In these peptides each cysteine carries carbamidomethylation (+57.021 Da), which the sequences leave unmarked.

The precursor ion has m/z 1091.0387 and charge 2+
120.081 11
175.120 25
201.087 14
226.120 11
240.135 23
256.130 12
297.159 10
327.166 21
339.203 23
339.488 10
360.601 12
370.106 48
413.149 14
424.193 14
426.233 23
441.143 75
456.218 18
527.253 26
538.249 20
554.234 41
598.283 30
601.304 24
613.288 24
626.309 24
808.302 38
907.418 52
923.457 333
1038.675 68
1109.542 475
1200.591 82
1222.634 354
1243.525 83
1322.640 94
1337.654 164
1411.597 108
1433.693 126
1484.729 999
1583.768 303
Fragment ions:
120.081  immonium F
175.120  y1
201.087  b2
240.135  int PAA
256.130  int ASP
327.166  int ASPA
339.203  int PAAV
456.218  b5
527.253  b6
598.283  b7
601.304  int PAAVFD
923.457  y8
1109.542  y9
1222.634  y10
1337.654  y11
1484.729  y12
1583.768  y13
Likeliest peptide: AEASPAAVFDLWGTNVYVDR
Certainty: almost certain, 99%
Could also be: none
Elemental formula: C99H145N25O31; Calculated mass: 2180.0538 Da; Mass error: +4.1 ppm; Intensity explained: 74%; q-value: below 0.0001; Protein's organism: Toxoplasma gondii

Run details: Species listed for the study: Homo sapiens and Toxoplasma gondii RH. Recorded for this sample: strain: RH AP2XII-1 mAID / AP2XI-2 mAID; material: infected human foreskin fibroblast cells; genotype: AP2XII-1 and AP2XI-2 conditional double knockdown (auxin-inducible degron); treatment: indole-3-acetic acid (AP2 depletion); time: 48 h; medium: DMEM with 10% fetal bovine serum. The digestion used trypsin. These spectra were measured on Q Exactive HF.